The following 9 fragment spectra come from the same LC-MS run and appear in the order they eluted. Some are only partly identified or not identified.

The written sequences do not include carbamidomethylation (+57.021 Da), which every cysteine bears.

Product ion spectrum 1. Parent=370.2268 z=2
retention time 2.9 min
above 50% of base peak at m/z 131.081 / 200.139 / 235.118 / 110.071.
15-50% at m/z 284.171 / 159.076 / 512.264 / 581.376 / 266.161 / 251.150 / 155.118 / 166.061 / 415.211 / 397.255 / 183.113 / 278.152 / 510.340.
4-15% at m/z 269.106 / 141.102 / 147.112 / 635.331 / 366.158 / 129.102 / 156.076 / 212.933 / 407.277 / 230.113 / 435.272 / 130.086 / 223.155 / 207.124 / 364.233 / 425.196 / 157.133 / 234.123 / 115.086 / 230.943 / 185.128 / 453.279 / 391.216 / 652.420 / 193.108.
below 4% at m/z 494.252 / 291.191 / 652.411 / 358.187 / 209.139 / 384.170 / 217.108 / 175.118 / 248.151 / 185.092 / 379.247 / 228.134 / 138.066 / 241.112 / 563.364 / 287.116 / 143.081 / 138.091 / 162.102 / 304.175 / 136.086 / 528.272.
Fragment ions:
110.07  Imm-H
129.10  y1-18
130.09  y1-17
131.08  a2
147.11  y1
159.08  b2
230.11  b3
266.16  y2-18
284.17  y2
291.19  y5^2+
364.23  int(LLH)
379.25  y3-18
397.26  y3
435.27  int(ALLH)
510.34  y4
581.38  y5
652.41  y6
Ranked matches:
1. SAALLHK - 0.99
Mods: none | Calculated monoisotopic mass: 738.4388 Da | Intensity explained: 44% | Order not fixed by the main ion series: none

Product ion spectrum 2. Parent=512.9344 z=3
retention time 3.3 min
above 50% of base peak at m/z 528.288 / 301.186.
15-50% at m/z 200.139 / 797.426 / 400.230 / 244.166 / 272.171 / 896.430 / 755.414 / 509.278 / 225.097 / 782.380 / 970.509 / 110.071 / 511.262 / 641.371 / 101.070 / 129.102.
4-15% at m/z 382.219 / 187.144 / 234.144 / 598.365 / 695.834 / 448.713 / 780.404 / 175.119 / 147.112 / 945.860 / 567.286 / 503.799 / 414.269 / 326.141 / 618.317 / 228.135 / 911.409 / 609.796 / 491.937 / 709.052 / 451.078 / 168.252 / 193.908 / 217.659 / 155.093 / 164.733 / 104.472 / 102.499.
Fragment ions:
101.07  Imm-Q
110.07  Imm-H
175.12  y1
187.14  a2
200.14  int(NL-28)
225.10  int(SH)
228.14  int(NL)
272.17  y2
382.22  y3-18
400.23  y3
448.71  b8^2+
511.26  y4-17
528.29  y4
567.29  b5
609.80  y10-17^2+
618.32  y10^2+
641.37  y5
755.41  y6
782.38  b7
896.43  b8
970.51  y8
Ranked matches:
1. LTSHQSQNLQQPR - 0.99
Mods: none | Calculated monoisotopic mass: 1535.7805 Da | Intensity explained: 56% | Order not fixed by the main ion series: L1-S3, H4-Q5, S6-Q7

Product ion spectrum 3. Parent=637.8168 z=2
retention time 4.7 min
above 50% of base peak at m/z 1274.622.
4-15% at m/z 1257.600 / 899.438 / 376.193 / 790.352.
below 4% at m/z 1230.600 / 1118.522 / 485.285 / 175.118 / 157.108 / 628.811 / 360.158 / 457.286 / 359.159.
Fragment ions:
157.11  y1-18
175.12  y1
376.19  y3
457.29  a4
485.29  b4
628.81  prec-18^2+
790.35  y7
899.44  b8
1118.52  y10
1274.62  prec
Ranked matches:
1. RNTLPAMDNSR - 0.90
Mods: none | Calculated monoisotopic mass: 1273.6197 Da | Intensity explained: 87% | Order not fixed by the main ion series: N2-L4, P5-D8, N9-S10

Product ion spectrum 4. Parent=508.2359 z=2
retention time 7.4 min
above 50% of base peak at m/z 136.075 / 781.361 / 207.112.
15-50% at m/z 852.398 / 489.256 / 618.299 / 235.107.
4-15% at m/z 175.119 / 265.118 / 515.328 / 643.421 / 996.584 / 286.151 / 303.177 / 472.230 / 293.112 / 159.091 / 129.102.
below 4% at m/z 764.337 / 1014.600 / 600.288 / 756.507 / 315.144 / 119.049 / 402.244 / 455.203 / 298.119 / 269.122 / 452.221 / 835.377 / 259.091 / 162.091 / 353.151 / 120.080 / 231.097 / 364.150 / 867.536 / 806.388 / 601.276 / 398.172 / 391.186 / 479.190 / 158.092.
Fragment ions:
136.08  Imm-Y
158.09  y1-17
159.09  Imm-W
175.12  y1
207.11  a2
235.11  b2
265.12  int(YE-28)
286.15  y2-17
293.11  int(YE)
303.18  y2
315.14  int(WQ)
364.15  int(AYE)
391.19  y5^2+
398.17  b3
472.23  y3-17
479.19  int(YEW)
489.26  y3
600.29  y4-18
601.28  y4-17
618.30  y4
764.34  y5-17
781.36  y5
835.38  y6-17
852.40  y6
Ranked matches:
1. YAYEWQR - 0.99
Mods: none | Calculated monoisotopic mass: 1014.4559 Da | Intensity explained: 90% | Order not fixed by the main ion series: none

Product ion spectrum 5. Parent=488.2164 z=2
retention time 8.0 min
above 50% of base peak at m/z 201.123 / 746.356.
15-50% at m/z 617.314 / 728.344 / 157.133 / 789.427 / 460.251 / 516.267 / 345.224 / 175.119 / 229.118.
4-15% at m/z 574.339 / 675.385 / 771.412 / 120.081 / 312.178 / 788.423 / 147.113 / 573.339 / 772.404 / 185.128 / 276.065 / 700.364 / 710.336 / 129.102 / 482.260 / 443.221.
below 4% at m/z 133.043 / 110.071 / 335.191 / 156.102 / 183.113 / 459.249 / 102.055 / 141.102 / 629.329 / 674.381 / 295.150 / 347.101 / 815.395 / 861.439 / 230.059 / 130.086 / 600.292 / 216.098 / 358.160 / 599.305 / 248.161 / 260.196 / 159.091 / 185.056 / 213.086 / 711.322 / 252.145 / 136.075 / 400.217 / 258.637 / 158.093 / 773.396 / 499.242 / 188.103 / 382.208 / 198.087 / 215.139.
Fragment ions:
120.08  Imm-F
129.10  y1-18
130.09  y1-17
133.04  a1
147.11  y1
248.16  y2
276.07  b2
335.19  y3
347.10  b3
482.26  y4
629.33  y5
700.36  y6
815.40  y7
Ranked matches:
1. CDAFFSTK - 0.90
Mods: only the fixed ones | Calculated monoisotopic mass: 974.4168 Da | Intensity explained: 9% | Order not fixed by the main ion series: none

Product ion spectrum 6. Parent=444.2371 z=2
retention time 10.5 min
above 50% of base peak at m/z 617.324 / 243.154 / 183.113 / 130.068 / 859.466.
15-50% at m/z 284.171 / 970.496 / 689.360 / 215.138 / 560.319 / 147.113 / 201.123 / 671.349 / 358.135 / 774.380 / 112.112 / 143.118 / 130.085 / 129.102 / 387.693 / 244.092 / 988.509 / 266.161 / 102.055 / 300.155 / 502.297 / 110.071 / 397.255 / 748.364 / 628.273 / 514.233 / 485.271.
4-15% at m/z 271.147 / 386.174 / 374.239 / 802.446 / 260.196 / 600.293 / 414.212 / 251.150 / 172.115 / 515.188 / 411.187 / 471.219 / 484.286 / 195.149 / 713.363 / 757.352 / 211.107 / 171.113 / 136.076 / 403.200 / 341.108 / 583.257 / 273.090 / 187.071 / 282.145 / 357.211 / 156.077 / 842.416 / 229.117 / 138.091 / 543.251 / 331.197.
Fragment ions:
129.10  y1-18
130.09  y1-17
147.11  y1
244.09  b2
260.20  y2
341.11  b3-17
357.21  y3-17
358.14  b3
374.24  y3
514.23  b4
628.27  b5
Ranked matches:
1. QDNRNLK - 0.90
Mods: none | Calculated monoisotopic mass: 886.4621 Da | Intensity explained: 15% | Order not fixed by the main ion series: Q1-D2

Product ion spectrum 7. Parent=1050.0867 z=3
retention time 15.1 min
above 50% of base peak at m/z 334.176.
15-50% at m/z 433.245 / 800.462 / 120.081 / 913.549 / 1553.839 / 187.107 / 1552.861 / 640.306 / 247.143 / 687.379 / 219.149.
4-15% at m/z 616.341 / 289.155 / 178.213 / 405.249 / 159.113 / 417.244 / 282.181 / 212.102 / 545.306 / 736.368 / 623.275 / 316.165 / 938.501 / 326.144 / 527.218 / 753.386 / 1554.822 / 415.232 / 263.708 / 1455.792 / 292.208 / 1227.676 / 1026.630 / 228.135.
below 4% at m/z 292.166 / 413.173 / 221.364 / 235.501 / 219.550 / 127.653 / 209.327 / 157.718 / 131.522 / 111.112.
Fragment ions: no ion series assigned
Ranked matches: no peptide assigned

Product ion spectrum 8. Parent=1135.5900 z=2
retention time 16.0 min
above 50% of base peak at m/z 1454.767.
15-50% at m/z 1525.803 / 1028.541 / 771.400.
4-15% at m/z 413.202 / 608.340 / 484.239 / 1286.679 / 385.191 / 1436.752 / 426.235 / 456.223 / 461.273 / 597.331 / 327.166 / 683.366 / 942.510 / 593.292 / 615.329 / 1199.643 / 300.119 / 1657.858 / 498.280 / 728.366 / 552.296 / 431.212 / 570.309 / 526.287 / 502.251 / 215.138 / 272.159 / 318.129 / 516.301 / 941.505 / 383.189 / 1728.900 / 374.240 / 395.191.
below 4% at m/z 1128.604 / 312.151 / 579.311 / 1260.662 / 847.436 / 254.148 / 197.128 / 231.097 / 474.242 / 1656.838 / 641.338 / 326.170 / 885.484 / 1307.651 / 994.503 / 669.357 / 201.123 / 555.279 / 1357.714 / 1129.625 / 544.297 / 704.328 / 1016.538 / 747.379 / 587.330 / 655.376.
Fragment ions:
197.13  b2-18
215.14  b2
254.15  int(SLA-18)
272.16  int(SLA)
300.12  int(TES-18)
318.13  int(TES)
326.17  b3-18
327.17  int(APAS)
374.24  y3
413.20  b4-18
426.24  int(PASAV)
431.21  b4
461.27  y4
516.30  a5
526.29  b5-18
544.30  b5
597.33  b6-18
608.34  y5
615.33  b6
728.37  b7-18
771.40  y6
941.51  y8
1028.54  y9
1436.75  y14-17
Ranked matches:
1. LTESLAMAPASAVSGLYFSNLK - 0.90
Mods: none | Calculated monoisotopic mass: 2269.1664 Da | Intensity explained: 38% | Order not fixed by the main ion series: L1-T2, E3-S4, M7-V13, G15-L16, N20-K22

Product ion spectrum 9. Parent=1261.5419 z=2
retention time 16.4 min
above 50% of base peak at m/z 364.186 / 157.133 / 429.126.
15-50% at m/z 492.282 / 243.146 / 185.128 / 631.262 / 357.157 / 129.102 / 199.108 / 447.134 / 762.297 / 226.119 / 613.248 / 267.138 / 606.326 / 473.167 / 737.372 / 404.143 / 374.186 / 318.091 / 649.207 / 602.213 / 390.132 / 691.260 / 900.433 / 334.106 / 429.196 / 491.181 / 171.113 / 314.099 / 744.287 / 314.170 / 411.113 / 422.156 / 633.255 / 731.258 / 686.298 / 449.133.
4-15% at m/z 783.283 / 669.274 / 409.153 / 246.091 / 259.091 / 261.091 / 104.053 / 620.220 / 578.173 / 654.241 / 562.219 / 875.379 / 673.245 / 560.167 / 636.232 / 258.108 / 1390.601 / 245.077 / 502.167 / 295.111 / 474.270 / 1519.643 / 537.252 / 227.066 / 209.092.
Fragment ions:
104.05  Imm-M
157.13  a2
185.13  b2
267.14  y2
314.17  b3
318.09  int(DSD)
334.11  int(SDM)
364.19  y3
374.19  int(MNK)
390.13  int(MEE)
404.14  int(EEY-18)
409.15  int(YMN)
422.16  int(EEY)
429.20  b4
447.13  int(EDSD)
449.13  int(DSDM)
474.27  y4-18
491.18  int(ETME)
492.28  y4
537.25  int(YMNK)
606.33  y5
613.25  b6-18
631.26  b6
737.37  y6
744.29  b7-18
762.30  b7
875.38  b8
900.43  y7
1390.60  y11
1519.64  y12
Ranked matches:
1. AIEDSDMLQETMEEYMNKPTF - 0.99
Mods: none | Calculated monoisotopic mass: 2521.0699 Da | Intensity explained: 55% | Order not fixed by the main ion series: A1-I2, S5-D6, T11-E14, T20-F21

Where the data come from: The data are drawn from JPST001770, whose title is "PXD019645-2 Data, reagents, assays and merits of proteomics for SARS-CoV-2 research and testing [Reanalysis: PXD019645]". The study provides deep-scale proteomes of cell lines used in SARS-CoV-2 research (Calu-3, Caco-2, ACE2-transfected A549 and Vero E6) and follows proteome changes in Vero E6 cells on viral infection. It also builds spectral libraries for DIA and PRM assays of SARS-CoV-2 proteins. Proteins were subjected to digestion with trypsin. Instrument for these spectra: Orbitrap Fusion Lumos.